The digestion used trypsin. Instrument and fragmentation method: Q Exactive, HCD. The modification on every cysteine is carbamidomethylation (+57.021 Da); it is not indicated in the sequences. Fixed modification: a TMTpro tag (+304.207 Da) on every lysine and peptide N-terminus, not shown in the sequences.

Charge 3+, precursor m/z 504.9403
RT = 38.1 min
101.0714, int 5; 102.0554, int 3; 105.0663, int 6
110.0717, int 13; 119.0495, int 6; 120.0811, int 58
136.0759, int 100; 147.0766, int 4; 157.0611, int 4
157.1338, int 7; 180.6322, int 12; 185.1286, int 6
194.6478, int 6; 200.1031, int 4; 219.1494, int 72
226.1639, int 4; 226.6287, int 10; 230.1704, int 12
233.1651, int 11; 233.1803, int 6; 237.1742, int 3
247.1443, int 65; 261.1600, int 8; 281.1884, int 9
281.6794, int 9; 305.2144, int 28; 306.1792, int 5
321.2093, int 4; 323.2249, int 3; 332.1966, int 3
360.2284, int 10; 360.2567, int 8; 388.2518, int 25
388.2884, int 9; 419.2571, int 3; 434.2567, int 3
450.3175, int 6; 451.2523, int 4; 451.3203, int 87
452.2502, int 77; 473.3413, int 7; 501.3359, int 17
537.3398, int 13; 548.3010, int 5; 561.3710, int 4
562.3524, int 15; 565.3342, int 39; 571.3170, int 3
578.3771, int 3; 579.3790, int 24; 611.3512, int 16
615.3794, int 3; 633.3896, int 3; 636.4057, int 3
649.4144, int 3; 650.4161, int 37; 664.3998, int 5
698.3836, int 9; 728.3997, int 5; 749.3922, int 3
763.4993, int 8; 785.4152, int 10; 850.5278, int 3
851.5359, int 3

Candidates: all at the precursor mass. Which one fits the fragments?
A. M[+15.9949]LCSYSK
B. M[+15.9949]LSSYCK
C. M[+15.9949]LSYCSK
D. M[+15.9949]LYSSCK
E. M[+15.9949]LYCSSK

It's D: M[+15.9949]LYSSCK. Matched b and y ions by option: 4 for A, 6 for B, 5 for C, 9 for D and 6 for E.

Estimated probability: 99%
Peak annotations: 136.0759 -> immonium Y; 451.3203 -> y1; 452.2502 -> b1; 565.3342 -> b2; 305.2144 -> tag ion; 501.3359 -> b2-CH4SO; 611.3512 -> y2; 537.3398 -> a2; 785.4152 -> y4; 698.3836 -> y3; 306.1792 -> y2 2+; 664.3998 -> b3-CH4SO; 728.3997 -> b3; 226.1639 -> y1 2+